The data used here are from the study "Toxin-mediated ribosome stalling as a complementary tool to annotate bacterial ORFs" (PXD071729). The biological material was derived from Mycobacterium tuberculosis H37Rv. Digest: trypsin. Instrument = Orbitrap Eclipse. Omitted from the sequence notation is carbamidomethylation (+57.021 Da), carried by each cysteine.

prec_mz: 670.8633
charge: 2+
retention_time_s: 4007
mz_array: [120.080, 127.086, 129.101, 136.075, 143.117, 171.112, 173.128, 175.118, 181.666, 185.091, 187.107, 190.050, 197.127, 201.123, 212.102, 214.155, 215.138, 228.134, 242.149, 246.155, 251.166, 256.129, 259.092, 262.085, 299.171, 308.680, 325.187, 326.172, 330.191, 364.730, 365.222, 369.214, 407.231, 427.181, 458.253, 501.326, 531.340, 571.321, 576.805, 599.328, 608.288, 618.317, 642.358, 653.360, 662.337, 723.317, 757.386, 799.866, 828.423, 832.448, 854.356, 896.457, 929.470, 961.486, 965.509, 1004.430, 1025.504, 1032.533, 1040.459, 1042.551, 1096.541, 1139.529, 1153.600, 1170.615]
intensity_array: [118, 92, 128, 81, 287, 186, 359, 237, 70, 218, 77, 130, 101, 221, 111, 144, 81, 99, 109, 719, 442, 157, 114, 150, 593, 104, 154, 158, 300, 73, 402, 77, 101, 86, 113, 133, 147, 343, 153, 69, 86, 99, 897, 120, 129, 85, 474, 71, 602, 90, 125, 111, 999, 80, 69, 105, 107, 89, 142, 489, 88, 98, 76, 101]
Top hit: AVQLTADAPLDAR
P(correct): 0.99
Molecular formula: C57H97N17O20 | Error: +1.8 ppm | Bonds covered: 9 of 12 | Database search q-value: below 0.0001
Interpreted peaks: a2 (143.12), b2 (171.11), y1 (175.12), int LT-H2O (197.13), int QL-CO (214.16), int LT (215.14), int VQ (228.13), int QL (242.15), y2 (246.16), b3 (299.17), int PLD (326.17), y5 (571.32), y11-H2O^2 (576.81), y6 (642.36), y7 (757.39), y8 (828.42), y9 (929.47), y10 (1042.55), y11 (1170.62)